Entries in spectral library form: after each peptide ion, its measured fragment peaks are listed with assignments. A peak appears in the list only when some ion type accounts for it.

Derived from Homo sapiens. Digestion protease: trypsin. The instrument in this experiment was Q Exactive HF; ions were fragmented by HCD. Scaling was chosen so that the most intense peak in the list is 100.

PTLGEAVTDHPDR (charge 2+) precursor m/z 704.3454
171.113 47 a2
175.119 33 y1
181.097 56 b2-18
199.108 45 b2
258.109 14 int GEA
294.181 22 b3-18
387.199 38 y3
498.255 12 b5
524.257 100 y4
569.294 12 b6
605.295 21 y11^2
639.281 12 y5
655.821 11 y12^2
740.332 36 y6
839.401 30 y7
910.435 44 y8
1039.477 15 y9
1096.500 66 y10
1209.586 36 y11
1310.636 15 y12
Confidence in the match: 0.99

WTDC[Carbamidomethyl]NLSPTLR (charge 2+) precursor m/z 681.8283
159.092 100 imm. W
175.119 59 y1
486.303 66 y4
573.336 96 y5
686.419 43 y6
800.462 27 y7
960.495 42 y8
1075.522 79 y9
1176.570 42 y10
Confidence in the match: 0.99